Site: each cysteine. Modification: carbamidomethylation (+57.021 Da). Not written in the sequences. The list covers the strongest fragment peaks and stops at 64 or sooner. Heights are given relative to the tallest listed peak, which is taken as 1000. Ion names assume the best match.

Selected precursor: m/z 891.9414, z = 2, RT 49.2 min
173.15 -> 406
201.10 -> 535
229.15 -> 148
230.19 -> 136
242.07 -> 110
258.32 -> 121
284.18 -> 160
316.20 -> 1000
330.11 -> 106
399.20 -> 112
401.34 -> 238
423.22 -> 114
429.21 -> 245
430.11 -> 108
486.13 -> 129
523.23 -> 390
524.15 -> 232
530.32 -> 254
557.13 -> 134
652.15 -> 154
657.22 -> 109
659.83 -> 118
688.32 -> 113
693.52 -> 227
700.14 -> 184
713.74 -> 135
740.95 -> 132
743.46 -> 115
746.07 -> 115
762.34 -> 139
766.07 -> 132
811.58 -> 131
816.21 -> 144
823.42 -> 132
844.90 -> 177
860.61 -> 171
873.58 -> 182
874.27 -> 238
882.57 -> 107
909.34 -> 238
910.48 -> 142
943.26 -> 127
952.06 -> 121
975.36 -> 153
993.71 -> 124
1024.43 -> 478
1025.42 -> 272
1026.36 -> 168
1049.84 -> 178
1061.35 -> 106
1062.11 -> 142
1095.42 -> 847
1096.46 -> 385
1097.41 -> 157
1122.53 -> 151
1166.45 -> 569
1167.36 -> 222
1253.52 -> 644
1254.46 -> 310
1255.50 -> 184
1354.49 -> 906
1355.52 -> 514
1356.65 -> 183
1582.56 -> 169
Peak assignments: y4 at 523.23 | y6 +AV at 693.52 | y8 +SE at 909.34 | y9 +D at 1024.43 | y10 +A at 1095.42 | y11 +A at 1166.45 | y12 +S at 1253.52 | y13 +T at 1354.49 | y15 +DI at 1582.56 | b2 +SI at 201.10 | b3 +D at 316.20 | b4 +I at 429.21 | b5 +T at 530.32 | b7 +SA at 688.32 | b9 +AD at 874.27 | b10-H2O at 943.26 | a2 at 173.15 | y8 13C at 910.48 | y9 13C at 1025.42 | y10 13C at 1096.46 | y11 13C at 1167.36 | y12 13C at 1254.46 | y13 13C at 1355.52
Putative IDs:
* SIDITSAADSEAVTFQK (0.99)
Modifications: none
Monoisotopic mass: 1781.8683 Da
Mass error: -0.0 ppm
Bond coverage: 10 of 16
Precursor neutral mass: 1781.868 Da
Stretches of unproven order: S1-I2, S10-E11, A12-V13, T14-K17

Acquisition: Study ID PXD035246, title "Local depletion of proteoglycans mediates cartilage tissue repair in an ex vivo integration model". The sample is from Sus scrofa domesticus. Explants homogenized in Tris with inhibitors, reduced with DTT, alkylated with iodoacetamide, GuHCl resuspension, trypsin digestion, C18 SPE; nanoLC on 50 cm EASY-Spray C18, 60 min gradient, Orbitrap Fusion Lumos DDA with CID ion-trap MS2. Recorded for this sample: material: articular cartilage explant; medium: SILAC DMEM with 10% dialyzed FBS, heavy arginine and lysine. The peptides come from proteins digested with trypsin. Spectra were recorded on Orbitrap Fusion Lumos using HCD fragmentation. Fragment tolerance: 0.5 m/z.